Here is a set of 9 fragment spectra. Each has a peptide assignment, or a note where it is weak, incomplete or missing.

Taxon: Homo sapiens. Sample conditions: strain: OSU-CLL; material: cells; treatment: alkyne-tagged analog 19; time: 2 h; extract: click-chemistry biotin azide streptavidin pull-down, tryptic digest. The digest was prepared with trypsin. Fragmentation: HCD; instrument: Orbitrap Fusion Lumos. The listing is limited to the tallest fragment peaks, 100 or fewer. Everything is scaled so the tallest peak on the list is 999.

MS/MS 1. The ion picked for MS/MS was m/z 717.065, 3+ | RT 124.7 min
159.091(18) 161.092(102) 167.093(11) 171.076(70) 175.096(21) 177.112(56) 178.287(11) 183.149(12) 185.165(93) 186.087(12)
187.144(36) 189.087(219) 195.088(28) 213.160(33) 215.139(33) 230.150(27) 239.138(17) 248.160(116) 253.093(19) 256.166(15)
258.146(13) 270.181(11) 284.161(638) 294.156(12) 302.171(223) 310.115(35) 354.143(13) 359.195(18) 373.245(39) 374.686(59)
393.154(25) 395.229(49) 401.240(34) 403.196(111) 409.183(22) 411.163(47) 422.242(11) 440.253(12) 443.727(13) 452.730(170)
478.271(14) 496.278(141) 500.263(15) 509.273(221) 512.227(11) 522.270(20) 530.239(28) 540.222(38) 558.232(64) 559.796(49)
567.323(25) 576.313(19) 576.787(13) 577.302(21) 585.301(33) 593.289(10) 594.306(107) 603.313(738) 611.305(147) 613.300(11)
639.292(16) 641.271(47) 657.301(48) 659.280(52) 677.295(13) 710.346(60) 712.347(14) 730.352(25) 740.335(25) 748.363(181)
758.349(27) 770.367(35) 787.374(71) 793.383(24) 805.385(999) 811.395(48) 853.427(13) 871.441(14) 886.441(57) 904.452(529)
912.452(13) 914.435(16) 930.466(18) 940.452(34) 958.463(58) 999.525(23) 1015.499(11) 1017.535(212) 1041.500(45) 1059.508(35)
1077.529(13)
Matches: not identified

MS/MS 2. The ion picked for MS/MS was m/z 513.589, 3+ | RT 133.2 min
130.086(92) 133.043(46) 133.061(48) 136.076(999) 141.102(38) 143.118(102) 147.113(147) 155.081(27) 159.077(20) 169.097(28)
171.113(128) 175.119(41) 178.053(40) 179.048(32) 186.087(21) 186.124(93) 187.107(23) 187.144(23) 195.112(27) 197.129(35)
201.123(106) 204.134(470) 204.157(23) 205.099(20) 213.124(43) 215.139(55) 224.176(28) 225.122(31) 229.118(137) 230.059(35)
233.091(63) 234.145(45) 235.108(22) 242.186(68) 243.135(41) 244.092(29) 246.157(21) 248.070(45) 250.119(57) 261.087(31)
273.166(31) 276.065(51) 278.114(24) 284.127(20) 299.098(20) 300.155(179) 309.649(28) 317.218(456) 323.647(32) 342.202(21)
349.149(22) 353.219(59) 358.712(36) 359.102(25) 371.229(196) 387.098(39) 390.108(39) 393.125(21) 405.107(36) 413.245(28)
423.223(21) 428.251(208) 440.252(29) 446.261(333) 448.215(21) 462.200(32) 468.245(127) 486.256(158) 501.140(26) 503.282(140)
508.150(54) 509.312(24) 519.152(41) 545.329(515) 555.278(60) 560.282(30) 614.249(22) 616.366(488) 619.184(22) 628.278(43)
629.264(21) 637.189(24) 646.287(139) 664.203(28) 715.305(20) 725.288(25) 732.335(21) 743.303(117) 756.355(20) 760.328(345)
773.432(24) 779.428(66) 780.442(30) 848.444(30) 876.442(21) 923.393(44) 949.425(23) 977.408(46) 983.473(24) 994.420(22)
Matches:
1. KLEN[+0.9840]C[+57.0215]NYAVELGK (confidence 85%)
2. KIEN[+0.9840]C[+57.0215]NYAVELGK (confidence 15%)
Mass alone cannot separate the I and L versions.
Fragment assignments, assuming the first: y1-NH3 at 130.09, C(cam) immonium at 133.04, Y immonium at 136.08, AV-CO internal at 143.12, y1 at 147.11, AV internal at 171.11, y2-H2O at 186.12, y2-NH3 at 187.11, VE-CO internal at 201.12, y2 at 204.13, LE-CO internal at 215.14, b2-H2O at 224.18, LE-H2O internal at 225.12, VE internal at 229.12, YA internal at 235.11, b2 at 242.19, LE internal at 243.14, N[+0.9840]C[+57.0215]-CO internal at 248.07, NY-CO internal at 250.12, y5^2+ at 273.17, N[+0.9840]C[+57.0215] internal at 276.07, NY internal at 278.11, AVE internal at 300.16, y3 at 317.22, b5^2+ at 323.65, VEL internal at 342.20, NYA internal at 349.15, b3-H2O at 353.22, b3 at 371.23, EN[+0.9840]C[+57.0215]-H2O internal at 387.10, N[+0.9840]C[+57.0215]N internal at 390.11, EN[+0.9840]C[+57.0215] internal at 405.11, y4-H2O at 428.25, y4 at 446.26, b7^2+ at 462.20, b4-H2O at 468.25, b4 at 486.26, EN[+0.9840]C[+57.0215]N internal at 519.15, y5 at 545.33, y6 at 616.37, b5-H2O at 628.28, b5-NH3 at 629.26, b5 at 646.29, a6 at 732.34, b6-NH3 at 743.30, b6 at 760.33, y7 at 779.43, y8-NH3 at 876.44, b7 at 923.39, b8-NH3 at 977.41, b8 at 994.42

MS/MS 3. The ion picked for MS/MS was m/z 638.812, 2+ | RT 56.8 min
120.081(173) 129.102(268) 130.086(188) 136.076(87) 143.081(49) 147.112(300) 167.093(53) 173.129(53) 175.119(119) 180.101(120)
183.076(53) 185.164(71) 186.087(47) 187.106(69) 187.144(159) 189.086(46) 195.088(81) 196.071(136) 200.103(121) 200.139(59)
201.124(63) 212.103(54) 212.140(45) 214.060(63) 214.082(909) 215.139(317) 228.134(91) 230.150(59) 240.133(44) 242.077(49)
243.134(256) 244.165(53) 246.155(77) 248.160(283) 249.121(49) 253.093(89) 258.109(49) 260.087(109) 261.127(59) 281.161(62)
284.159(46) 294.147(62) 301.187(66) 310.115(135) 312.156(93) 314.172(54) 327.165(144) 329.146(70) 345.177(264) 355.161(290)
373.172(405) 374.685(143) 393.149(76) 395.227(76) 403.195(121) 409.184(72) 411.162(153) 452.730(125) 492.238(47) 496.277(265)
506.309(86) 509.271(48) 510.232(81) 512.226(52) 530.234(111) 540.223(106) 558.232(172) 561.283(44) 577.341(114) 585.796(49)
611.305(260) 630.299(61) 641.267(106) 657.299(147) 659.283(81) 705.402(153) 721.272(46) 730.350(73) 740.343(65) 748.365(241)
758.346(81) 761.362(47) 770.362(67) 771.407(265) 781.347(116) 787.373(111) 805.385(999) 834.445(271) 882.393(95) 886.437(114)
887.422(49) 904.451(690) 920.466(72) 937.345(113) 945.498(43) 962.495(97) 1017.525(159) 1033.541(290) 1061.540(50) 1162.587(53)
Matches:
1. [+43.0058]-SEIRNDRMGR (confidence 85%)
2. something unlisted (confidence 15%)
Fragment assignments: y1 at 175.12, b2-H2O at 242.08, b2 at 260.09, a3 at 345.18, b3-H2O at 355.16, b3 at 373.17, y7^2+ at 452.73, y8^2+ at 509.27, precursor-NH3^2+ at 630.30, a6 at 730.35, b6 at 758.35, y7-H2O at 886.44, y7-NH3 at 887.42, y7 at 904.45, y8 at 1017.53

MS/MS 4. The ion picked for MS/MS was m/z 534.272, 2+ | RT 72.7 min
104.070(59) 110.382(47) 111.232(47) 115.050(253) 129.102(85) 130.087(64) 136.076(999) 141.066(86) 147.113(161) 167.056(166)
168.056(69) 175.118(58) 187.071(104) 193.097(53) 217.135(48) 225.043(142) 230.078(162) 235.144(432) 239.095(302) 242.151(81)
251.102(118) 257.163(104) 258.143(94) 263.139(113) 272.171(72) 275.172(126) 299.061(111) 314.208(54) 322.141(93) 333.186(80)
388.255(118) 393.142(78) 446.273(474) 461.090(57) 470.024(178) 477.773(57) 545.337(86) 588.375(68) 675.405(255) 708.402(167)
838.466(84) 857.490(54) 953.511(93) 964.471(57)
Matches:
1. [+43.0058]-ADYSSILQK (confidence 85%)
2. something unlisted (confidence 15%)
Fragment assignments: b1 at 115.05, y1-H2O at 129.10, y1-NH3 at 130.09, Y immonium at 136.08, y1 at 147.11, b2 at 230.08, LQ internal at 242.15, YS internal at 251.10, y2-H2O at 257.16, y2-NH3 at 258.14, y2 at 275.17, SIL internal at 314.21, y3 at 388.26, b3 at 393.14, y5 at 588.38, y6 at 675.41, y7 at 838.47

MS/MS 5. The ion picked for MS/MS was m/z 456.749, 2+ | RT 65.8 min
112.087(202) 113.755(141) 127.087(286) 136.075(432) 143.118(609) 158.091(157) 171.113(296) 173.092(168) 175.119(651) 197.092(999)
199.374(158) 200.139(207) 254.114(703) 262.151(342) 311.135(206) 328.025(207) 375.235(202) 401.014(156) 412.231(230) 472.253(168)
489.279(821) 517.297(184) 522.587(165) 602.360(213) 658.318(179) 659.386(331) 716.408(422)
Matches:
1. VN[-17.0265]GGLNLSR (confidence 75%)
2. something unlisted (confidence 25%)
Fragment assignments: R-NH3 immonium at 112.09, GL-CO internal at 143.12, y1-NH3 at 158.09, GL internal at 171.11, y1 at 175.12, b2 at 197.09, b3 at 254.11, y2 at 262.15, b4 at 311.14, y3 at 375.24, y4-NH3 at 472.25, y4 at 489.28, y5 at 602.36, y6 at 659.39, y7 at 716.41

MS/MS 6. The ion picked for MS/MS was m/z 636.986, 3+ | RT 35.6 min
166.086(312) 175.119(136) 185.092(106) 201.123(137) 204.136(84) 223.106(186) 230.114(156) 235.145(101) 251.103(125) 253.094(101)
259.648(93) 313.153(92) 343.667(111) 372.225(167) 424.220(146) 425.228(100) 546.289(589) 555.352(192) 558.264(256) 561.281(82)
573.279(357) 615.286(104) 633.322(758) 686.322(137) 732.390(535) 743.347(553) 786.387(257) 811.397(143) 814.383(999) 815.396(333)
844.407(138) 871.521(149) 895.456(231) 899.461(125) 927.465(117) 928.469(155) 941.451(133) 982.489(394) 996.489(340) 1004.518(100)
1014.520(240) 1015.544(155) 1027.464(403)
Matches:
1. RSQAN[+0.9840]GAGALSYVSPNTSK (confidence 98%)
Fragment assignments: SP internal at 185.09, LS internal at 201.12, SY-CO internal at 223.11, SY internal at 251.10, PNT internal at 313.15, b7^2+ at 343.67, b4-H2O at 425.23, y5 at 546.29, b5 at 558.26, b6 at 615.29, y6 at 633.32, b7 at 686.32, y7 at 732.39, b8 at 743.35, a9 at 786.39, b9 at 814.38, y8 at 895.46, b10 at 927.47, y9 at 982.49, b11-H2O at 996.49

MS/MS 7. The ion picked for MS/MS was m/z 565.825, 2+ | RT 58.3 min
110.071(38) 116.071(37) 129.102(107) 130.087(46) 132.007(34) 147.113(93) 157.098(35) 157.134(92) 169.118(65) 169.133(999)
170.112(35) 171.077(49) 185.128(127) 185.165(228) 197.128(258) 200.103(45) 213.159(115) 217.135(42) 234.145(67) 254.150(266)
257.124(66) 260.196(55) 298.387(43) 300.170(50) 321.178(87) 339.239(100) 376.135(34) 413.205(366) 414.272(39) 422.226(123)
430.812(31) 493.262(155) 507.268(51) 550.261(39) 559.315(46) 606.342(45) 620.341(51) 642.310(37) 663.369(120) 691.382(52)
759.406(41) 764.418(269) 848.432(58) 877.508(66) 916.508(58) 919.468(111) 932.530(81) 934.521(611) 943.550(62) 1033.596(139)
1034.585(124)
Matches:
1. PVGLTGLATSSK (confidence 99%)
Fragment assignments: y1-H2O at 129.10, y1-NH3 at 130.09, y1 at 147.11, VG internal at 157.10, LA-CO internal at 157.13, a2 at 169.13, LA internal at 185.13, b2 at 197.13, y2 at 234.15, b3 at 254.15, y3 at 321.18, y4 at 422.23, y5 at 493.26, y6 at 606.34, y7 at 663.37, y8 at 764.42, y9 at 877.51, y10-H2O at 916.51, y10 at 934.52, y11 at 1033.60

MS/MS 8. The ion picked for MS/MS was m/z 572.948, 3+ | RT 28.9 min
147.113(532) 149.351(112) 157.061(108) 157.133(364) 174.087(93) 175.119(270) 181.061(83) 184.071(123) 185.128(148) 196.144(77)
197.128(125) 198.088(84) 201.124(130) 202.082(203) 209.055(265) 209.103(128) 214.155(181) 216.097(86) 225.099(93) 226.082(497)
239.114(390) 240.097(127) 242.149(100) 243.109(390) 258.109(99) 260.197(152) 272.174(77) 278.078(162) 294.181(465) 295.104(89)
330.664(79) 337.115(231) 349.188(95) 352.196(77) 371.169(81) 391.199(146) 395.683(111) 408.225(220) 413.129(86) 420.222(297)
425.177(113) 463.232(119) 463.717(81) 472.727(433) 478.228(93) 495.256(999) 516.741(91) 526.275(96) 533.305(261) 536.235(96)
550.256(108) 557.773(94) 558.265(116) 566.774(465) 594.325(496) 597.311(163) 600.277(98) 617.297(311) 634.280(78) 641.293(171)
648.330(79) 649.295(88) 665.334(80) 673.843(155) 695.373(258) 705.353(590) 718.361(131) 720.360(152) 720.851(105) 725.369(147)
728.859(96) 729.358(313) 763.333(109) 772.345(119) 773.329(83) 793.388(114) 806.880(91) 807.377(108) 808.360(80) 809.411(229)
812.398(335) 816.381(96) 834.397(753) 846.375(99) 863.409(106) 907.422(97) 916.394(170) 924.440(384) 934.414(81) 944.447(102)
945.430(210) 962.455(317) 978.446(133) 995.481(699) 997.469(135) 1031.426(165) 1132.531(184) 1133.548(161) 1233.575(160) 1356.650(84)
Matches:
1. NQQITHAN[+0.9840]NTVSNFK (confidence 90%)
2. NQQITHANN[+0.9840]TVSNFK (confidence 5%)
Too few site-determining ions to place the modification firmly.
Fragment assignments, assuming the first: y1 at 147.11, SN-CO internal at 174.09, SN-H2O internal at 184.07, NT-H2O internal at 198.09, TV internal at 201.12, SN internal at 202.08, HA internal at 209.10, QI-CO internal at 214.16, NT internal at 216.10, b2-H2O at 225.10, b2-NH3 at 226.08, TH internal at 239.11, QI internal at 242.15, b2 at 243.11, y2 at 294.18, ITH internal at 352.20, b3 at 371.17, y3-NH3 at 391.20, y3 at 408.23, THAN[+0.9840] internal at 425.18, y4-NH3 at 478.23, y4 at 495.26, y10-H2O^2+ at 557.77, y10-NH3^2+ at 558.27, y10^2+ at 566.77, y5 at 594.33, y11^2+ at 617.30, y12-NH3^2+ at 665.33, y12^2+ at 673.84, y6 at 695.37, y13-H2O^2+ at 728.86, y13-NH3^2+ at 729.36, b7 at 793.39, y7 at 809.41, y8-NH3 at 907.42, y8 at 924.44, y9-NH3 at 978.45, y9 at 995.48, y10 at 1132.53, y11 at 1233.58

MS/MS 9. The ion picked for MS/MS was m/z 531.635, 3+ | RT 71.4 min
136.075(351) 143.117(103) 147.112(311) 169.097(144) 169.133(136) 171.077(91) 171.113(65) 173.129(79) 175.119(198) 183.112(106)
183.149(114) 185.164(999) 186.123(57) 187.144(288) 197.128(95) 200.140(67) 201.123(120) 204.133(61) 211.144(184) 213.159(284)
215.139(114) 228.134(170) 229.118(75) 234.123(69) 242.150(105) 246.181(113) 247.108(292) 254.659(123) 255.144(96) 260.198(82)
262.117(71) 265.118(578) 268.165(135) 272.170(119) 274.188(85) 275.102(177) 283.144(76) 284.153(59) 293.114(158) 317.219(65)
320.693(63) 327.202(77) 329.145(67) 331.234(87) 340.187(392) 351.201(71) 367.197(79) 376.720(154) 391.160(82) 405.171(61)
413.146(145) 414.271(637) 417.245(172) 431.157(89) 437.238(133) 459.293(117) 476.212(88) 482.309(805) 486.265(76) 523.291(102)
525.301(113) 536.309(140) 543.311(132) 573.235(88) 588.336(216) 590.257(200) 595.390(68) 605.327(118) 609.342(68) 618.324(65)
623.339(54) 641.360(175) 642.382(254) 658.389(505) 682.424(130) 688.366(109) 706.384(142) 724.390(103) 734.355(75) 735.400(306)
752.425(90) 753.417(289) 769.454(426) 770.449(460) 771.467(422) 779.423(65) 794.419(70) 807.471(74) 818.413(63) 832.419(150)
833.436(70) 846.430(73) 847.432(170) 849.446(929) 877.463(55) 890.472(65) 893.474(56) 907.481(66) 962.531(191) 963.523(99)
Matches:
1. PLEPVSTVQVEPAVK (confidence 99%)
Fragment assignments: y1 at 147.11, a2 at 183.15, b2 at 211.14, y2 at 246.18, PAV internal at 268.17, y3 at 317.22, VQV internal at 327.20, b3 at 340.19, y7-H2O^2+ at 376.72, y4 at 414.27, b4 at 437.24, y5-H2O at 525.30, b5 at 536.31, y5 at 543.31, b6-H2O at 605.33, b6 at 623.34, y6 at 642.38, b7-H2O at 706.38, b7 at 724.39, y7-H2O at 752.43, y7-NH3 at 753.42, y7 at 770.45